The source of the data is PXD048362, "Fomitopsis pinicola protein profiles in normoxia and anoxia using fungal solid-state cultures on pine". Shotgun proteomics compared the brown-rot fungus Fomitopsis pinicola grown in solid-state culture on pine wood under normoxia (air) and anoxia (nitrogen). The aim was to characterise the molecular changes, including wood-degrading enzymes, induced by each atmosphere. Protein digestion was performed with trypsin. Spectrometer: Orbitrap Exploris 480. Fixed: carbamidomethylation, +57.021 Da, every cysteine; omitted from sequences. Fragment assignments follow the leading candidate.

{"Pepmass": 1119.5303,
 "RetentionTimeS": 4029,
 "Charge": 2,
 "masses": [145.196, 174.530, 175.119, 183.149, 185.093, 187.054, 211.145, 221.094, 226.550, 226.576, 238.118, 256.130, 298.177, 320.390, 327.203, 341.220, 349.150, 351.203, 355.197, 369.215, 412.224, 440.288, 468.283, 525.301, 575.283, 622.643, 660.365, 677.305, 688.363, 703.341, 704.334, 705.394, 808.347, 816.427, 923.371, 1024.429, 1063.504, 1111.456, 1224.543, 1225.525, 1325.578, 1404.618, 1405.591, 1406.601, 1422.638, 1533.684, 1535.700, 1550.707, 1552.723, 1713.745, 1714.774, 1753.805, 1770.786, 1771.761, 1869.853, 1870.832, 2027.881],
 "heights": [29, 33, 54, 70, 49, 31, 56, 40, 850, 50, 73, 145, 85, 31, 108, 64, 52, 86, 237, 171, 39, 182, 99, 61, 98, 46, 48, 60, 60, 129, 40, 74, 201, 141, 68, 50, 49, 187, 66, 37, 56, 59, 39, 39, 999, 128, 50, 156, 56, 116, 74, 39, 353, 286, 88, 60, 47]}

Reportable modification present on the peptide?
None to report.

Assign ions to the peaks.
175.12: y1 +R
677.31: y6
808.35: y7 +M
923.37: y8 +D
1024.43: y9 +T
1111.46: y10 +S
1224.54: y11 +L
1325.58: y12 +T
1422.64: y13 +P
1550.71: y14 +Q
1713.75: y15 +Y
1770.79: y16 +G
1869.85: y17 +V
211.15: b2 +IP
298.18: b3 +S
369.22: b4 +A
468.28: b5 +V
525.30: b6 +G
688.36: b7 +Y
816.43: b8 +Q
1404.62: y13-H2O
1405.59: y13-NH3
1533.68: y14-NH3
351.20: b4-H2O
183.15: a2
341.22: a4
440.29: a5
185.09: int. PS
221.09: int. GY
238.12: int. PSA-H2O
256.13: int. PSA
349.15: int. GYQ
355.20: int. PSAV
575.28: int. PSAVGY
1406.60: y13-NH3 13C

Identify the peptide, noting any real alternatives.
IPSAVGYQPTLSTDMGGMQER
Confidence in the match: 99%